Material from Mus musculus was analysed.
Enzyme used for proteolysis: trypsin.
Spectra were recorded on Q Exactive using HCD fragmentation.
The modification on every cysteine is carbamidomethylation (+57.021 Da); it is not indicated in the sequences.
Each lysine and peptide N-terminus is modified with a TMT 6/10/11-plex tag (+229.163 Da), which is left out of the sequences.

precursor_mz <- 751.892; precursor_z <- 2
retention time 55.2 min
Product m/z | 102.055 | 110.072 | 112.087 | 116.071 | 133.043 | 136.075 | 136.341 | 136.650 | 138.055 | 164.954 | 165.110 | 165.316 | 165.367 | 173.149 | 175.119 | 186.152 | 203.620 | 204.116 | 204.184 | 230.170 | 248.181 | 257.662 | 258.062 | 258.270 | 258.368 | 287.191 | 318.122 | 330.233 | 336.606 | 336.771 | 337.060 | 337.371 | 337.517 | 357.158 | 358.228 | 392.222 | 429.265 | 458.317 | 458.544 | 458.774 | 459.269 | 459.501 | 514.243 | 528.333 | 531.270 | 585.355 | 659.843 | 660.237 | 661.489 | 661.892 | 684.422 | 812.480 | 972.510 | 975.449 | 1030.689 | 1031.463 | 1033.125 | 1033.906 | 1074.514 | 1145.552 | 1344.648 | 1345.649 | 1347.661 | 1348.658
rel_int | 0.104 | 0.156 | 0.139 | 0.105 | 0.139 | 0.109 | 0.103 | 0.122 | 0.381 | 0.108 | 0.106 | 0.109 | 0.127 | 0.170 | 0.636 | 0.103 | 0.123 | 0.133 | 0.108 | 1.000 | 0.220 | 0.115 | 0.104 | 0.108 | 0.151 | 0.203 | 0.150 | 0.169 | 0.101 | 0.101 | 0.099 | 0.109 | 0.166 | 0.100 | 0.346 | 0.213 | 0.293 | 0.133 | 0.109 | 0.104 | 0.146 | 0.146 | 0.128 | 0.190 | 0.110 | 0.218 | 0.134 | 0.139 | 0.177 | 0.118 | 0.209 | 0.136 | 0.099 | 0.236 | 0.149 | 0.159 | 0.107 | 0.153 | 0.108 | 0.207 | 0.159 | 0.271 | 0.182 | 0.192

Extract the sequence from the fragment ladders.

The precursor's neutral mass is 1501.769 Da, given m/z 751.892 and charge 2+.

From a start of water plus a proton (19.018), the y ions read from the C-terminal end:
y1 175.119: +156.101 = R
y? 531.270: +356.151 = a gap (residues unknown)
y? 975.449: +444.179 = a gap (residues unknown)
y? 1074.514: +99.065 = V
y? 1145.552: +71.038 = A
The whole peptide (MH+) lies 357.22 above the last y ion, matching Q with the terminal +229.16

From the N-terminus, the b series, with one proton (1.007) as its origin:
b1 358.228: +357.221 = Q with the terminal +229.16
b2 429.265: +71.037 = A
b3 528.333: +99.068 = V
b4 585.355: +57.022 = G
b5 684.422: +99.067 = V
b6 812.480: +128.058 = Q
b7 972.510: +160.030 = C(+57.02)

The steps fix QAVGVQC{356.151}R, where a mass stands for residues that they leave open.

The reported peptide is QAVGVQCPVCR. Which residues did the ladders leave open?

Gap 356.151 -> PVC(cam) (356.152)
Total: 1501.770 Da calculated, 1501.769 Da from the precursor.

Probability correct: 99%
Peak labels: 112.09: immonium R-NH3, 133.04: immonium C(cam), 175.12: y(1), 230.17: intact tag, 318.12: y(2)-NH3, 330.23: a(1), 357.16: int(CPV), 358.23: b(1), 429.27: b(2), 514.24: y(4)-NH3, 528.33: b(3), 531.27: y(4), 585.36: b(4), 684.42: b(5), 812.48: b(6), 972.51: b(7), 975.45: y(8), 1074.51: y(9), 1145.55: y(10)